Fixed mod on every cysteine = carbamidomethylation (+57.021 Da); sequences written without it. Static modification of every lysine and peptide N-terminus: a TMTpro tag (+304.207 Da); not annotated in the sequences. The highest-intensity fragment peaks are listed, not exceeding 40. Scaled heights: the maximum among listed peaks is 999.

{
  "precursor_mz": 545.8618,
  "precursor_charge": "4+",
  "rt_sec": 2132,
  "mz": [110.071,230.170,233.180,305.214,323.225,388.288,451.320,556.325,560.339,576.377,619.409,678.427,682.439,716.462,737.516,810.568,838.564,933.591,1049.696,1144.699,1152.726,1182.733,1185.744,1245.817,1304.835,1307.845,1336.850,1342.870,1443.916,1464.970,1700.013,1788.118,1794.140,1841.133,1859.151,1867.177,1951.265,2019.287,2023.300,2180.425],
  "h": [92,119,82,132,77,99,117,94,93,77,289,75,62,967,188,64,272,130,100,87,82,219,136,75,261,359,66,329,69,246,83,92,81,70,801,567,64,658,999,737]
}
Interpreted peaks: y4 at 716.462, precursor at 2180.425, y7 at 1342.870, y3 at 619.409, b2 at 838.564, b5 at 1464.970, b1 at 737.516, cleaved tag at 305.214, y1 at 451.320, y6 at 1245.817, y8 at 1443.916, a2 at 810.568
Ranked matches: {"KTPPKPPAK": "99%"}
Modified residues: only the fixed ones
Elemental formula: C77[13C]28H178N16[15N]8O23
Precursor error: -0.8 ppm
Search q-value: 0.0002
Source protein: Nucleolar and coiled-body phosphoprotein 1 (Nolc1, P41777)
Protein positions: 492-500
Species: Rattus norvegicus
Measured neutral mass: 2179.418 Da
Order not shown by the fragments: P4-K5, P7-A8

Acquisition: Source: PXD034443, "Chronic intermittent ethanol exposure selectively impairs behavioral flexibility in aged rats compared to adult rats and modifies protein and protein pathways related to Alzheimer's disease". Biological source: Rattus norvegicus. Conditions of this sample: material: hippocampus; time: aged (70 weeks old at start); tmt mix: ethanol gavage and water gavage rats; fraction: 24. Digestion enzyme: trypsin. Analysis was carried out on Q Exactive HF.